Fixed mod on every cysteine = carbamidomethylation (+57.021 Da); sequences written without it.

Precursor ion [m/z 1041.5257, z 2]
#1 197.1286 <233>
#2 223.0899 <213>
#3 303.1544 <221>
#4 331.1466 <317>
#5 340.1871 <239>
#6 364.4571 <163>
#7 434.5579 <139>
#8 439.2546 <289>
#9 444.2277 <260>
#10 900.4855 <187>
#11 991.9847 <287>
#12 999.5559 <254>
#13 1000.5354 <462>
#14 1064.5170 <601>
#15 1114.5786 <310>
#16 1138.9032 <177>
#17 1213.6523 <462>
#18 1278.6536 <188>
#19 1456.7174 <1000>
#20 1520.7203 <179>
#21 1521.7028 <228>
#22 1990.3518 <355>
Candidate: VPIEWDEVDVTAVRGPDGK
Confidence in the match: 90%
Close rivals: nothing close
Monoisotopic mass: 2081.0429 Da
Intensity explained: 33%
Backbone bonds with an ion: 7 of 18
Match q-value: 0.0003
Order taken from the database: I3-E4, W5-E7, T11-K19
Fragment annotation: {"197.1286": "b2", "340.1871": "int(PIE)", "439.2546": "b4", "900.4855": "y9", "991.9847": "y18++", "999.5559": "y10", "1114.5786": "y11", "1213.6523": "y12"}

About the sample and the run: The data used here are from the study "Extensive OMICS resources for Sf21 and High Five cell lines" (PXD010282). Species listed for the study: Spodoptera frugiperda and Trichoplusia ni. Experimental condition: strain: High Five; material: cells; extract: tryptic peptides, high pH reversed-phase prefractionated; method: MaxQuant Andromeda peak list, HCD FTMS. Digest: trypsin. Where isotope peaks gave a fragment's charge, it was converted to its singly charged m/z.